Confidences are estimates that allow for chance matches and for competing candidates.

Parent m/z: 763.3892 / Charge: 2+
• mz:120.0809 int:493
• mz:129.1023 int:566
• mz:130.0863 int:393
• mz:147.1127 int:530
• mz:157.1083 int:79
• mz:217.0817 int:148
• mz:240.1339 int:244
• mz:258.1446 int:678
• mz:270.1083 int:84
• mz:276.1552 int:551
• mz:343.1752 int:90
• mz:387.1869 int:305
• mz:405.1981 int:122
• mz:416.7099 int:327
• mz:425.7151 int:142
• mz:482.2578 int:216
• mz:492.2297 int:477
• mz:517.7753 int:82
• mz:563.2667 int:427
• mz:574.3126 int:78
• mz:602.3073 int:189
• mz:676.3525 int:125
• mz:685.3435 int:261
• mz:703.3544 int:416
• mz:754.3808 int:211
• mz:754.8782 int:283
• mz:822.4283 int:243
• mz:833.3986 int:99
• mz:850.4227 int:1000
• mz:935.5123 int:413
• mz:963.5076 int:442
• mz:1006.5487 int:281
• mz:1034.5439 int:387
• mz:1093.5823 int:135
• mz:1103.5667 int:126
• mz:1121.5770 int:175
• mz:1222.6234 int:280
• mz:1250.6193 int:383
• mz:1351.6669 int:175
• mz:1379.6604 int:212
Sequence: RC(cam)TALTFIASEEK
ID confidence: 99%
Modifications: carbamidomethylation on C2
Monoisotopic mass: 1524.7606 Da
Error: +2.1 ppm
Intensity explained: 97%
Bonds covered: 9 of 12
Protein: tRNA (guanine-N(7)-)-methyltransferase non-catalytic subunit WDR4 (WDR4, P57081)
Precursor neutral mass: 1524.764 Da
Identified fragments:
850.42  b7
258.14  y2-H2O
129.10  y1-H2O
276.16  y2
147.11  y1
120.08  immonium F
492.23  y4
963.51  b8
563.27  y5
703.35  b6
935.51  a8
130.09  y1-NH3
1034.54  b9
1250.62  b11
416.71  b7-H2O^2
387.19  y3-H2O
754.88  parent-NH3^2
1006.55  a9
1222.62  a11
685.34  y12^2
822.43  a7
482.26  b8^2
1379.66  b12
754.38  parent-H2O^2
602.31  b5
1351.67  y12-H2O
1121.58  b10
217.08  int(SE)
425.72  b7^2
1093.58  a10
1103.57  b10-H2O
676.35  y6
405.20  y3
833.40  b7-NH3
343.18  b6-H2O^2
517.78  b9^2
574.31  a5

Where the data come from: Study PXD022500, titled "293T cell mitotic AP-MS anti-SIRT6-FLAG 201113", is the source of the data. The origin of the sample is Homo sapiens. Sample details: strain: HEK293T; material: cells; treatment: paclitaxel (mitotic arrest); time: mitosis; medium: DMEM with 10% fetal bovine serum; extract: anti-FLAG immunoprecipitation, in-gel digest. The digest was prepared with trypsin. Acquired on Q Exactive HF with HCD.